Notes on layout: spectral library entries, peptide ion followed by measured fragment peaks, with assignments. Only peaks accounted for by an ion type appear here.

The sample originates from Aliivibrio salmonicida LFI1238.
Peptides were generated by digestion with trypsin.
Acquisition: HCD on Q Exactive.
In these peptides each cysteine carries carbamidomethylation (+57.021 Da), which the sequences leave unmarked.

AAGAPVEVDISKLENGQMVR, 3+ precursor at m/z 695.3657
"169.097","147" internal AP
"169.133","464" internal PV-CO
"175.119","124" y1
"183.113","32" internal IS-H2O
"197.128","276" internal PV
"200.103","1000" b3
"201.123","82" internal IS
"211.108","23" internal VE-H2O
"216.134","81" internal SK
"226.118","109" internal GAP
"229.118","84" internal VE
"243.145","344" a4
"271.140","180" b4
"274.187","35" y2
"325.187","19" internal GAPV
"326.135","73" internal EVD-H2O
"326.171","380" internal PVE
"344.145","70" internal EVD
"405.228","42" y3
"425.239","110" internal PVEV
"443.214","29" internal VEVD
"457.229","24" internal EVDI
"537.790","28" y9²⁺
"540.266","228" internal PVEVD
"581.306","49" y10²⁺
"590.308","127" y5
"637.847","52" y11²⁺
"653.350","56" internal PVEVDI
"704.350","169" y6
"744.895","84" y13²⁺
"745.395","98" y13²⁺ 13C
"800.412","45" y14-H2O²⁺
"800.910","68" y14-NH3²⁺
"809.416","227" y14²⁺
"833.392","230" y7
"858.951","88" y15²⁺
"898.968","48" y16-NH3²⁺
"907.477","318" y16²⁺
"946.477","302" y8
"971.507","65" y18²⁺
"1074.572","125" y9
"1144.582","31" y10-NH3
"1161.604","326" y10
"1274.688","131" y11
"1372.696","23" y12-NH3
"1389.716","152" y12
"1488.783","67" y13
"1489.786","76" y13 13C
"1617.827","45" y14
Estimated confidence: secure, 99%

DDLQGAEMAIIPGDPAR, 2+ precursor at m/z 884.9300
"129.066","21" internal GA
"169.097","21" internal PA
"175.119","156" y1
"185.128","18" internal AI
"186.087","34" internal QG
"201.087","28" internal AE
"201.123","41" internal DL-CO
"203.066","17" a2
"229.118","23" internal DL
"231.061","66" b2
"240.097","29" internal GAE-H2O
"242.149","94" internal LQ
"257.124","22" internal QGA
"258.108","29" internal GAE
"270.108","21" internal PGD
"299.171","22" internal LQG
"316.150","35" a3
"326.182","41" y3-NH3
"332.127","19" internal AEM
"343.208","1000" y3
"344.144","92" b3
"357.177","21" internal DLQ
"386.166","27" internal QGAE
"454.193","24" b4-H2O
"472.203","37" b4
"529.225","38" b5
"582.251","23" b6-H2O
"595.283","51" y6-NH3
"600.261","51" b6
"612.309","917" y6
"711.293","24" b7-H2O
"725.393","314" y7
"729.303","50" b7
"838.477","165" y8
"860.343","38" b8
"909.514","198" y9
"913.369","36" b9-H2O
"931.379","75" b9
"1040.555","161" y10
"1044.466","30" b10
"1151.586","19" y11-H2O
"1169.597","141" y11
"1240.633","40" y12
"1297.656","164" y13
Estimated confidence: secure, 99%

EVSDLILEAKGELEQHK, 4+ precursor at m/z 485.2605
"147.113","148" y1
"175.071","189" internal SD-CO
"199.180","523" internal LI-CO
"200.139","280" internal AK
"201.123","912" a2
"203.066","386" internal SD
"211.108","324" b2-H2O
"215.139","262" internal LE-CO
"227.175","244" internal LI
"229.118","258" b2
"243.134","348" internal LE
"266.161","167" y2-H2O
"284.171","273" y2
"298.139","220" b3-H2O
"314.171","86" internal LEA
"316.150","527" b3
"342.202","60" internal DLI
"356.217","71" internal ILE
"394.220","77" y3-H2O
"395.201","75" y3-NH3
"412.230","109" y3
"413.166","271" b4-H2O
"427.898","74" y11³⁺
"431.177","73" b4
"511.276","69" y9-H2O²⁺
"520.281","487" y9²⁺
"526.250","66" b5-H2O
"541.273","126" y4
"544.261","67" b5
"575.796","461" y10-H2O²⁺
"584.801","339" y10²⁺
"632.338","139" y11-H2O²⁺
"641.343","1000" y11²⁺
"654.356","143" y5
"697.884","281" y12²⁺
"754.426","68" y13²⁺
"822.411","121" y7-H2O
"840.420","679" y7
"968.516","136" y8
"1039.553","147" y9
Estimated confidence: secure, 99%

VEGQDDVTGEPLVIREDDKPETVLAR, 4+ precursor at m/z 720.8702
"199.108","68" internal EP-CO
"201.123","734" a2
"211.144","122" internal PL
"227.102","72" internal EP
"229.118","542" b2
"231.061","103" internal DD
"286.139","91" b3
"288.119","106" internal TGE
"301.114","102" internal GQD
"330.129","104" internal DDV
"359.119","52" internal QDD
"384.223","53" y7-H2O²⁺
"393.229","287" y7²⁺
"416.141","128" internal GQDD
"457.276","66" y8²⁺
"514.790","125" y9²⁺
"559.356","220" y5
"617.682","390" y16³⁺
"618.016","490" y16³⁺ 13C
"679.704","149" y18³⁺
"688.397","93" y6
"713.383","195" y19³⁺
"771.417","125" y13²⁺
"785.452","499" y7
"820.950","88" y14²⁺
"821.454","104" y14²⁺ 13C
"877.493","71" y15²⁺
"913.546","388" y8
"917.511","66" y16-NH3²⁺
"926.020","1000" y16²⁺
"990.538","78" y17²⁺
"1010.542","63" y18-NH3²⁺
"1019.052","538" y18²⁺
"1028.573","64" y9
"1061.072","67" y19-NH3²⁺
"1069.576","614" y19²⁺
"1110.588","91" y20-NH3²⁺
"1119.108","76" y20²⁺
"1119.612","122" y20²⁺ 13C
"1176.623","87" y21²⁺
"1234.141","114" y22²⁺
Estimated confidence: secure, 99%

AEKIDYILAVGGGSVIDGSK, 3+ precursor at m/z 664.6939
"147.115","187" y1
"291.166","326" y3
"392.182","81" internal IDY
"406.193","276" y4
"442.266","78" b4
"505.266","68" internal IDYI
"519.277","307" y5
"557.293","76" b5
"618.346","94" y6
"705.380","69" y7
"720.355","271" b6
"762.399","142" y8
"819.420","337" y9
"833.440","589" b7
"858.429","80" y10-H2O
"876.441","1000" y10
"946.525","159" b8
"975.509","193" y11
"1017.561","225" b9
"1046.546","93" y12
Estimated confidence: secure, 99%

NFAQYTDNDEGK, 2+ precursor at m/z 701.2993
"101.071","80" imm. Q
"120.081","546" imm. F
"129.102","241" y1-H2O
"130.086","48" y1-NH3
"136.076","67" imm. Y
"147.113","68" y1
"191.118","43" internal FA-CO
"200.103","115" internal AQ
"204.134","134" y2
"219.113","27" internal FA
"234.123","1000" a2
"245.092","146" b2-NH3
"262.118","594" b2
"315.145","80" b3-H2O
"315.166","89" y3-H2O
"316.129","108" b3-NH3
"333.155","311" b3
"333.176","86" y3
"347.171","28" internal FAQ
"448.202","71" y4
"562.247","114" y5
"677.273","89" y6
"778.321","200" y7
"941.384","212" y8
"1052.417","105" y9-NH3
"1069.445","41" y9
"1140.477","85" y10
Estimated confidence: secure, 99%